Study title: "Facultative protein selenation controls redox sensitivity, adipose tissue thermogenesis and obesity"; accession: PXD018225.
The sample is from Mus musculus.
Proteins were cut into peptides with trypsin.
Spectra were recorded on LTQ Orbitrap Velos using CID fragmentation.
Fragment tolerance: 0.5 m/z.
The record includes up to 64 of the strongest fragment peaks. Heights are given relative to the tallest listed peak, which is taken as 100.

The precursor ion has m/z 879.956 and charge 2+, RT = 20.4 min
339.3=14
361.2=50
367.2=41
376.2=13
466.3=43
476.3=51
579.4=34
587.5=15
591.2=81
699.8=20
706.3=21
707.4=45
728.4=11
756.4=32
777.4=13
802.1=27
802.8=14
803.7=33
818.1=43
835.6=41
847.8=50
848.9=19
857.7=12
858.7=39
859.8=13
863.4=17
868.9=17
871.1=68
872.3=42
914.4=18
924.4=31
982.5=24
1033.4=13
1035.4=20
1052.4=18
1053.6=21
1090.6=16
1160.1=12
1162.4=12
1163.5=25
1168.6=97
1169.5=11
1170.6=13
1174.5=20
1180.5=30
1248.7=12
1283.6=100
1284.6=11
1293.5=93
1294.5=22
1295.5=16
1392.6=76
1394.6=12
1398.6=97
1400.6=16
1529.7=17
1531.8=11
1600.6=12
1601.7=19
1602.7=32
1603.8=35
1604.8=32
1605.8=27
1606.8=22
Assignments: y3+ +VSR at 361.2, y4+ +D at 476.3, y5+ +N[Deamidated] at 591.2, y6+ +D at 706.3, y7+ +A at 777.4, y8+ +F at 924.4, y9+ +Q at 1052.4, y10+ +Q at 1180.5, y11+ +L at 1293.5, y12+ +V at 1392.6, b1+ +[TMT6plex]-H at 367.2, b2+ +V at 466.3, b3+ +L at 579.4, b4+ +Q at 707.4, b5+ +Q at 835.6, b6+ +F at 982.5, b7+ +A at 1053.6, b8+ +D at 1168.6, b9+ +N[Deamidated] at 1283.6, b10+ +D at 1398.6, b10++ at 699.8, y9-NH3+ at 1035.4, y10-H2O+ at 1162.4, y10-NH3+ at 1163.5, a1+ at 339.3, precursor-H2O++ at 871.1, b8+ M+1 at 1169.5, b9+ M+1 at 1284.6, y11+ M+1 at 1294.5
Best candidate: [TMT6plex]-HVLQQFADN[Deamidated]DVSR
Match probability: 99%
Competing matches: none in contention
Chemical formula: C73[13C]4H120N21[15N]O25; Calculated monoisotopic mass: 1757.8900 Da; Cleavages seen: 10 of 12; Measured neutral mass: 1757.897 Da